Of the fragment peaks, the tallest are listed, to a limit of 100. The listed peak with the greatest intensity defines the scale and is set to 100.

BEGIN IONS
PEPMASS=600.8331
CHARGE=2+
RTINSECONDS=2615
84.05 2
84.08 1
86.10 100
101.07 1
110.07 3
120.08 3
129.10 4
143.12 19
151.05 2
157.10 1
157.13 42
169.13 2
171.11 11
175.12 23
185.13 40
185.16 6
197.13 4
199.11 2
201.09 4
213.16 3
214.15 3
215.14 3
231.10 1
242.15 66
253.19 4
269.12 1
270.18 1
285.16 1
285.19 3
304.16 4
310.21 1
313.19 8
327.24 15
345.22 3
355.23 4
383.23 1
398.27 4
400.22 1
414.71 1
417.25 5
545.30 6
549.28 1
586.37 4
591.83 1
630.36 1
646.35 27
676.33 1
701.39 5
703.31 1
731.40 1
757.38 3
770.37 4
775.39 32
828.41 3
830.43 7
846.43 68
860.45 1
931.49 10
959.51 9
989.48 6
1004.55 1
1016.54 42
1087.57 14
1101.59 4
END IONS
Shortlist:
  LAGLAETQLER: 0.99
Chemical formula: C51H89N15O18
Calculated monoisotopic mass: 1199.6510 Da
Precursor error: +0.5 ppm
Cleavages seen: 10 of 10
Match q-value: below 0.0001
From protein: Adventurous gliding motility protein AgmK (agmK, Q1D2V1)
Taxon: Myxococcus xanthus
Neutral mass: 1199.652 Da
Residues whose order the peaks leave open: none
Marked peaks: {"84.05": "E-18 immonium", "86.10": "L/I immonium", "101.07": "Q immonium", "143.12": "internal GL-28", "157.13": "a2", "171.11": "internal GL", "175.12": "y1", "185.13": "b2", "201.09": "internal AE", "214.15": "a3", "231.10": "internal ET", "242.15": "b3", "304.16": "y2", "313.19": "internal AGLA", "327.24": "a4", "355.23": "b4", "400.22": "y3-17", "414.71": "y7-18^2", "417.25": "y3", "545.30": "y4", "591.83": "p-18^2", "646.35": "y5", "757.38": "y6-18", "775.39": "y6", "828.41": "y7-18", "846.43": "y7", "959.51": "y8", "1016.54": "y9", "1087.57": "y10"}

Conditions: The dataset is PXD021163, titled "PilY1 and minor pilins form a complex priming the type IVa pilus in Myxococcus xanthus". Origin (species): Myxococcus xanthus DK 1622. Recorded for this sample: strain: DK1622 derivative. Cleaved with trypsin. The mass spectrometer was Q Exactive.